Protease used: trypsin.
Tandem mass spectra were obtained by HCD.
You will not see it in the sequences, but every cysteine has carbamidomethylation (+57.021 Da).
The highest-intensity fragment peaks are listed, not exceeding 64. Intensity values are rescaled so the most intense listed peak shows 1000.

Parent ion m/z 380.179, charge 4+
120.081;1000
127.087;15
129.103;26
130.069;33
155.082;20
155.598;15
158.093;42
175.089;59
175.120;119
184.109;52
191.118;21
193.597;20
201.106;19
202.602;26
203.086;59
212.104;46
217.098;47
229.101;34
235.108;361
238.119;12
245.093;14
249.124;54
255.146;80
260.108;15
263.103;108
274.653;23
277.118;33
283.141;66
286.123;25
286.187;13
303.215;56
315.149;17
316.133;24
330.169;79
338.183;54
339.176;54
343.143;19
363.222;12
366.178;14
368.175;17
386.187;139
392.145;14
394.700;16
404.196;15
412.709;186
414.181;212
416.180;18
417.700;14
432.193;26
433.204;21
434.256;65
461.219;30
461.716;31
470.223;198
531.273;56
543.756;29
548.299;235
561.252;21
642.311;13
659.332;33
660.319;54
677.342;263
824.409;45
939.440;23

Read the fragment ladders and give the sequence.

The precursor, m/z 380.179 with charge state 4+, has neutral mass 1516.687 Da.

y series, C-terminal residue first, counted from water plus a proton (19.018):
y1 175.120: +156.102 = R
y2 303.215: +128.095 = K
y3 434.256: +131.041 = M
y4 548.299: +114.043 = N
y5 677.342: +129.043 = E
y6 824.409: +147.067 = F
y7 939.440: +115.031 = D
How far from the last y ion to MH+? 578.25 = a gap that this step does not resolve

b ladder, read from the N-terminal end, beginning with a proton (1.007):
b2 203.086: +202.079 = tentatively A + M, or D + S, or T + T, order unknown
b3 260.108: +57.022 = G
b5 432.193: +172.085 = tentatively A + T, order unknown

Across the two ladders, b 432.193 to the complement of y 939.440: 147.07 = F

Together the steps give [202.079 Da]G[172.085 Da]FDFENMKR, with each open stretch written as its mass.

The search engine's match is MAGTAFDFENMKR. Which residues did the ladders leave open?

MA weighs 202.078, for the gap of 202.079.
TA weighs 172.085, for the gap of 172.085.
Whole peptide: calculated 1516.680 Da, measured 1516.687.

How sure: secure, 99%
Annotated peaks: imm F = 120.081, y1-NH3 = 158.093, a2 = 175.089, y1 = 175.120, b2 = 203.086, internal-FD-CO = 235.108, internal-FE-CO = 249.124, b3 = 260.108, internal-FD = 263.103, y4^2+ = 274.653, internal-FE = 277.118, y2-NH3 = 286.187, y2 = 303.215, y5-H2O^2+ = 330.169, y5^2+ = 339.176, b4-H2O = 343.143, internal-DFE = 392.145, y6-NH3^2+ = 404.196, y6^2+ = 412.709, b5-H2O = 414.181, b5 = 432.193, y3 = 434.256, y7-H2O^2+ = 461.219, y7-H2O^2+ 13C = 461.716, y7^2+ = 470.223, y4-NH3 = 531.273, y8^2+ = 543.756, y4 = 548.299, b6-H2O = 561.252, y5-H2O = 659.332, y5-NH3 = 660.319, y5 = 677.342, y6 = 824.409, y7 = 939.440